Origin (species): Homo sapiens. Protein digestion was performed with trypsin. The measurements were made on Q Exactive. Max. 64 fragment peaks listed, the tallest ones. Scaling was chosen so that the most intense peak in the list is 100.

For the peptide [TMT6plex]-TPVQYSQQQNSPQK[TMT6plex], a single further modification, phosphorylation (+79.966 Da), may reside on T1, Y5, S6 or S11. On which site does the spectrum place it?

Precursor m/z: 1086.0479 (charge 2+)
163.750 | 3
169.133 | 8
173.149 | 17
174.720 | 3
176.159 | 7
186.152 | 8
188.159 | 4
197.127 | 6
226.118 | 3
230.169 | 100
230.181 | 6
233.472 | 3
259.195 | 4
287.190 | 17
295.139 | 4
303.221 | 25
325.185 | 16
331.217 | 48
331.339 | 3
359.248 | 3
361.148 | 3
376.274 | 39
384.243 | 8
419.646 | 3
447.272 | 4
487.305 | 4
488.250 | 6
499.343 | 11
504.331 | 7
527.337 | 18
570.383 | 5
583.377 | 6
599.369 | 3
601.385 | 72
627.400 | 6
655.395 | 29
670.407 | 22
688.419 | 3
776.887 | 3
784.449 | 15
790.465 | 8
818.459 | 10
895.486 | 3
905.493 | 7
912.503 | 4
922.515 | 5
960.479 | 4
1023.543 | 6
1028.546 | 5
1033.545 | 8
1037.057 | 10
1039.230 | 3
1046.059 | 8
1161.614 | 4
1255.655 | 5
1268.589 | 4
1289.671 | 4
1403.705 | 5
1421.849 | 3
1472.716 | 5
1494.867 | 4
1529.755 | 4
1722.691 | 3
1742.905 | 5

So it is S11: [TMT6plex]-TPVQYSQQQNS[Phospho]PQK[TMT6plex]. The evidence from b6 at 905.493, b7 at 1033.545 and b10 at 1403.705 fits S11 and not S6. Localization to S11 is in line with b5 at 818.459, b6 at 905.493 and b7 at 1033.545; localization to Y5 is not. A fit to b1 at 331.217, b3 at 527.337 and b4 at 655.395 is obtained with S11 and not with T1.

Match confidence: 99%
Fragment ions:
169.133: internal PV-CO
197.127: internal PV
226.118: internal PQ
230.169: cleaved tag
303.221: a1
325.185: internal PVQ
331.217: b1
359.248: y1-NH3
376.274: y1
487.305: y2-NH3
488.250: internal PVQY
499.343: a3
504.331: y2
527.337: b3
583.377: y3-H2O
601.385: y3
627.400: a4
655.395: b4
670.407: y4-H3PO4
784.449: y5-H3PO4
790.465: a5
818.459: b5
905.493: b6
912.503: y6-H3PO4
1033.545: b7
1037.057: precursor-H3PO4++
1161.614: b8
1255.655: y9-H3PO4
1289.671: b9
1403.705: b10
1472.716: b11-H3PO4
1742.905: y13-H3PO4